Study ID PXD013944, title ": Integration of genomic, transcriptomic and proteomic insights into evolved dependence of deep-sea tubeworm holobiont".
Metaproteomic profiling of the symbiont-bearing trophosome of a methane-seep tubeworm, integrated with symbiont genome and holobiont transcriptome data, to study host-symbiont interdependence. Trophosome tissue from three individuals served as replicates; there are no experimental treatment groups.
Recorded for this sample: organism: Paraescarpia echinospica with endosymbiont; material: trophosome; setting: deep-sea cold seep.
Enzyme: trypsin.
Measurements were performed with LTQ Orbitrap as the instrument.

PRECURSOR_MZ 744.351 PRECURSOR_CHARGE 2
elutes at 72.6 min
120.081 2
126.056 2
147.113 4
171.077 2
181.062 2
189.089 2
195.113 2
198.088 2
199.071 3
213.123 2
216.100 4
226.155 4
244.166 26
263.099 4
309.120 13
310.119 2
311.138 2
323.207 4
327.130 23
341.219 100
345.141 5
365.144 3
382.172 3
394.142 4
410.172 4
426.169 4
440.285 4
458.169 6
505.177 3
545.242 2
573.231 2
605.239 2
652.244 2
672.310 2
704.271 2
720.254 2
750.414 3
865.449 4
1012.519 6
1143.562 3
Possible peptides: {"QSQ[Deamidated]MFDFYVPPK": "80%", "Q[Deamidated]SQMFDFYVPPK": "10%"}
Precursor neutral mass: 1486.687 Da
Ion assignments for the leading candidate:
120.081 2 [immonium F]
126.056 2 [none]
147.113 4 [y1]
171.077 2 [none]
181.062 2 [none]
189.089 2 [none]
195.113 2 [internal PP]
198.088 2 [b2-H2O]
199.071 3 [b2-NH3]
213.123 2 [none]
216.100 4 [b2]
226.155 4 [y2-H2O]
244.166 26 [y2]
263.099 4 [none]
309.120 13 [none]
310.119 2 [none]
311.138 2 [internal FY]
323.207 4 [y3-H2O]
327.130 23 [b3-H2O]
341.219 100 [y3]
345.141 5 [b3]
365.144 3 [none]
382.172 3 [none]
394.142 4 [internal MFD]
410.172 4 [internal FDF]
426.169 4 [internal DFY]
440.285 4 [y4]
458.169 6 [b4-H2O]
505.177 3 [none]
545.242 2 [none]
573.231 2 [none]
605.239 2 [b5-H2O]
652.244 2 [none]
672.310 2 [none]
704.271 2 [none]
720.254 2 [none]
750.414 3 [y6]
865.449 4 [y7]
1012.519 6 [y8]
1143.562 3 [y9]